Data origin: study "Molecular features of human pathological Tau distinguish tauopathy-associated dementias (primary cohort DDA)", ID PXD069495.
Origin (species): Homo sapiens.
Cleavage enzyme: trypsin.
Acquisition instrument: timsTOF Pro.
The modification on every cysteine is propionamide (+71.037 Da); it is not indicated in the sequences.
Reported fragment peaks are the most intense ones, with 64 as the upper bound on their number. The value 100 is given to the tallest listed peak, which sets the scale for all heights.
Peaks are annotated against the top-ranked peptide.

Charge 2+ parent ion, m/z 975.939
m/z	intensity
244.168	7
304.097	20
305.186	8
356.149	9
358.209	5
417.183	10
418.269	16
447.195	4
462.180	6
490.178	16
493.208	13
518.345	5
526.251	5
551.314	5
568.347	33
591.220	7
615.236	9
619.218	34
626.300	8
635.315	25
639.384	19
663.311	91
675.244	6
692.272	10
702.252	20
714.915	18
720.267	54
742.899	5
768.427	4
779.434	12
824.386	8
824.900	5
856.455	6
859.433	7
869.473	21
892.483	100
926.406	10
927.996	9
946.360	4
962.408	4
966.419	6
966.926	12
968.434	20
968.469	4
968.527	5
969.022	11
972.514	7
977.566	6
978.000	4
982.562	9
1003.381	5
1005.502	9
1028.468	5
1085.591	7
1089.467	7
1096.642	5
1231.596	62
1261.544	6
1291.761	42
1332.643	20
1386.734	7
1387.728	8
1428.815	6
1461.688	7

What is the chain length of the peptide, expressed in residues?
Residues: 16.

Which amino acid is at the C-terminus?
Lysine (K)

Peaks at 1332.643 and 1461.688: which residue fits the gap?
Gap of 129.045 observed, consistent with residue mass 129.043 for glutamate (E).

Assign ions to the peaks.
b2 at 304.097; y3 at 305.186; y4 at 418.269; a3 at 462.180; b3 at 490.178; a4 at 591.220; b4 at 619.218; a5 at 692.272; b5-H2O at 702.252; b5 at 720.267; y14²⁺ at 824.386; b7 at 946.360; prec-H2O²⁺ at 966.926; b8 at 1003.381; y9 at 1005.502; y11 at 1231.596; y12 at 1332.643; y13 at 1461.688

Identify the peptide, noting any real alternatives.
- CEWETPEGCEQVLTGK (0.99)
Another precursor seems to contribute: LGEM(ox)IETAYGENFACSK [z=2] - y5 at 626.300; y8 at 926.406; y9 at 1089.467; y11 at 1261.544